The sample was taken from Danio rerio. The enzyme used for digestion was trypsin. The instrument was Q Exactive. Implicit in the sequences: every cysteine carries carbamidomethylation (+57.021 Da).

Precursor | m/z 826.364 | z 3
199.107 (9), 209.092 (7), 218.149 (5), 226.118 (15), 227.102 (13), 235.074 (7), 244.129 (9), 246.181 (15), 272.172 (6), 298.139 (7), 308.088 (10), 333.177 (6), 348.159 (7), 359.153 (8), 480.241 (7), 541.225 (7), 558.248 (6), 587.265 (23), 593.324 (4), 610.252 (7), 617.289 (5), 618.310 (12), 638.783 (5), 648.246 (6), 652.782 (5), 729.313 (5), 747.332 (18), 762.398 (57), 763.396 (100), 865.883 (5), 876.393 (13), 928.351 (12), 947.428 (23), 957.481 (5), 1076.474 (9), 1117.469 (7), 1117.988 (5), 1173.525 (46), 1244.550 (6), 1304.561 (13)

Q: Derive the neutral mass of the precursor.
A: 2476.070 Da, the result of (m/z minus 1.00728) times 3.

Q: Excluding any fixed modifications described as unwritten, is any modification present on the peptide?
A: Nope.

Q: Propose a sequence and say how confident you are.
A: {"DKDSSDVKDENAPEAEEGAEDVK": 0.99}

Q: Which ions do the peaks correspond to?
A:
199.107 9 ?
209.092 7 ?
218.149 5 ?
226.118 15 b2-H2O
227.102 13 b2-NH3
235.074 7 ?
244.129 9 b2
246.181 15 y2
272.172 6 ?
298.139 7 int(APE)
308.088 10 ?
333.177 6 ?
348.159 7 ?
359.153 8 b3
480.241 7 ?
541.225 7 ?
558.248 6 ?
587.265 23 y11++
593.324 4 ?
610.252 7 ?
617.289 5 ?
618.310 12 y6
638.783 5 ?
648.246 6 b6
652.782 5 b12++
729.313 5 ?
747.332 18 ?
762.398 57 ?
763.396 100 ?
865.883 5 ?
876.393 13 y8
928.351 12 ?
947.428 23 y9
957.481 5 ?
1076.474 9 y10
1117.469 7 ?
1117.988 5 ?
1173.525 46 y11
1244.550 6 y12
1304.561 13 b12